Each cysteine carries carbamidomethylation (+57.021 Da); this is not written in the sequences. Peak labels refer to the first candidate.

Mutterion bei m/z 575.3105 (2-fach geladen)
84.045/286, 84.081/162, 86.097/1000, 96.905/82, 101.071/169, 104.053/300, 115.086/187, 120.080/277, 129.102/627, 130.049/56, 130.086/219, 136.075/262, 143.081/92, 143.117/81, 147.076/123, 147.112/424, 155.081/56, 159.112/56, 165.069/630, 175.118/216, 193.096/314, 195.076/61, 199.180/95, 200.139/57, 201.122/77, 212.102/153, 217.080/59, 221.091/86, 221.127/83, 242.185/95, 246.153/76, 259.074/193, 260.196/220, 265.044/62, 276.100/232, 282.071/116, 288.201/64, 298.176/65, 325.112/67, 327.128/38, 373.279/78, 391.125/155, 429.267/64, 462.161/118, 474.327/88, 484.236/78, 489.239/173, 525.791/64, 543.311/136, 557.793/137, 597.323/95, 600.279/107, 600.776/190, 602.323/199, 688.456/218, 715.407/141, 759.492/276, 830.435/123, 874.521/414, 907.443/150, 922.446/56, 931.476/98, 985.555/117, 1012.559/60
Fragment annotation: y1+ +K 147.112, y2+ +I 260.196, y3+ +L 373.279, y4+ +T 474.327, y6+ +IT 688.456, y7+ +A 759.492, y8+ +D 874.521, b2+ +M[Oxidation]Q 276.100, b3+ +D 391.125, b4+ +A 462.161, y1-H2O+ 129.102, y1-NH3+ 130.086, y2-H2O+ 242.185, y9-NH3+ 985.555, b2-CH4SO+ 212.102, b2-NH3+ 259.074, b3-CH4SO+ 327.128, prec-CH4SO++ 543.311, internal ITTL 429.267, imm. Q-NH3 84.045, imm. K-NH3 84.081, imm. L/I 86.097, imm. Q 101.071, imm. M 104.053
Rank 1: M[Oxidation]QDAITTLIK 0.99
Mods: oxidation on M1
Theoretical neutral mass: 1148.6111 Da
Precursor mass error: -4.1 ppm
Cleavages seen: 7 of 9
Residues the ladder does not order: M1-Q2, I5-T6
Probably mixed in: GYTDLLNEAR/2 at m/z 576.29, with y1+ 175.118, b2+ 221.091, y2+ 246.153, y4+ 489.239, y5+ 602.323, y6+ 715.407, y7+ 830.435, y8+ 931.476

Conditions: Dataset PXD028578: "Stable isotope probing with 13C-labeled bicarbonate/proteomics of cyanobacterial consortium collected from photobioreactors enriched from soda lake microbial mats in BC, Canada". Sample origin: Phormidium sp. OSCR. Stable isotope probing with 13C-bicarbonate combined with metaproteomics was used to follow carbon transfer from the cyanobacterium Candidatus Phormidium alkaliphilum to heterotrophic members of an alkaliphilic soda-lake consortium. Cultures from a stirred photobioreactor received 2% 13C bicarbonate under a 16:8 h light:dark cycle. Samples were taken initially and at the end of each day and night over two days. Sample conditions: material: cell pellet; treatment: 13C-bicarbonate (2% 13C); setting: stirred photobioreactor, 16:8 h light:dark. Enzymatic digestion was performed using trypsin. Acquired on Q Exactive with HCD.